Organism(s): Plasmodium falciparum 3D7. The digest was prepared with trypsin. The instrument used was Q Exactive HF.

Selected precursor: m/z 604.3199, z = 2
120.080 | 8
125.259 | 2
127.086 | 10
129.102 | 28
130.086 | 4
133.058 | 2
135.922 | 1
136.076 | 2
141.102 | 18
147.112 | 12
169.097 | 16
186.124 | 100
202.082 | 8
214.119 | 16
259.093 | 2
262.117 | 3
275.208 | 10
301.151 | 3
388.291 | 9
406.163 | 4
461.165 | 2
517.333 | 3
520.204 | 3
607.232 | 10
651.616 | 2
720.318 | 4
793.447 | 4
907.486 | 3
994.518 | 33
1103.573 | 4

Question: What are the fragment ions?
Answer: 120.08 -> immonium F, 129.10 -> y1-H2O, 130.09 -> y1-NH3, 147.11 -> y1, 186.12 -> a2, 202.08 -> internal SN, 214.12 -> b2, 259.09 -> internal EE, 262.12 -> internal NF, 275.21 -> y2, 301.15 -> b3, 388.29 -> y3, 406.16 -> internal FEE, 517.33 -> y4, 520.20 -> internal NFEE, 793.45 -> y6, 907.49 -> y7, 994.52 -> y8

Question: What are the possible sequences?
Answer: NVSNFEEIKK (99%)

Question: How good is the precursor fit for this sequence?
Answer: Calc. m/z 604.3195, error +0.7 ppm.

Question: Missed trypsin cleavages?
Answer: The number of missed sites is 1: after K9.